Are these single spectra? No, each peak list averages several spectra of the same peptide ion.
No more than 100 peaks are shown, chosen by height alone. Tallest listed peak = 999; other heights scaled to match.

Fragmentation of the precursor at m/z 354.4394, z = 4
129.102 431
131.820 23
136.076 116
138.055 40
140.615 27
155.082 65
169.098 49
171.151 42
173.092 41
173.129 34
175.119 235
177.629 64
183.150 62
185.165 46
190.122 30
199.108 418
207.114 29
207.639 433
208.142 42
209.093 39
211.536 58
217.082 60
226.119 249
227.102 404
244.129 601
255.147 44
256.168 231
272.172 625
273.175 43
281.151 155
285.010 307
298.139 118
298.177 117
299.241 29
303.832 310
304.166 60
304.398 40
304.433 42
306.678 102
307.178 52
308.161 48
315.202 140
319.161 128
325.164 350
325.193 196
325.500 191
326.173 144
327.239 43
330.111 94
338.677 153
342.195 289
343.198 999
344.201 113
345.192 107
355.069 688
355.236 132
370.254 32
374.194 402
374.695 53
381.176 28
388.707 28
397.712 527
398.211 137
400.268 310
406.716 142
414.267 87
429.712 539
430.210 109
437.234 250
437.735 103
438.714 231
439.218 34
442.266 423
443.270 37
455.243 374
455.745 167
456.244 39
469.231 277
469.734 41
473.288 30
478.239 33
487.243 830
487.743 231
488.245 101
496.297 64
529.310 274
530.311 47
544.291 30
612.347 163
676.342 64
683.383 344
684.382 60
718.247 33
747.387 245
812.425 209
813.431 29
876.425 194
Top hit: DKVVPEAM(ox)EKPR
Confidence: almost certain
Modified residues: oxidation on M8
Molecular formula: C60H103N17O20S
Share of listed intensity explained: 62%
Cleavages seen: 10 of 11
Ions assigned: 175.12 = y1, 272.17 = y2, 400.27 = y3, 529.31 = y4, 676.34 = y5, 338.68 = y5(2+), 226.12 = y5(3+), 747.39 = y6, 374.19 = y6(2+), 876.43 = y7, 438.71 = y7(2+), 487.24 = y8(2+), 325.16 = y8(3+), 244.13 = b2, 343.20 = b3, 442.27 = b4, 255.15 = y2-NH3, 612.35 = y5-CH4SO, 306.68 = y5-CH4SO(2+), 683.38 = y6-CH4SO, 342.20 = y6-CH4SO(2+), 812.43 = y7-CH4SO, 406.72 = y7-CH4SO(2+), 429.71 = y7-H2O(2+), 455.24 = y8-CH4SO(2+), 478.24 = y8-H2O(2+), 227.10 = b2-NH3, 326.17 = b3-NH3, 315.20 = a3, 414.27 = a4, 298.14 = internal PEA, 327.24 = internal KVV, 273.18 = y2 13C, 307.18 = y5-CH4SO(2+) 13C, 325.50 = y8(3+) 13C, 344.20 = b3 13C, 374.70 = y6(2+) 13C, 430.21 = y7-H2O(2+) 13C, 439.22 = y7(2+) 13C, 443.27 = b4 13C, 455.75 = y8-CH4SO(2+) 13C, 456.24 = y8-CH4SO(2+) 13C2, 487.74 = y8(2+) 13C, 488.25 = y8(2+) 13C2, 530.31 = y4 13C, 684.38 = y6-CH4SO 13C, 813.43 = y7-CH4SO 13C

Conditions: Taxon: Escherichia coli. Acquired with HCD fragmentation.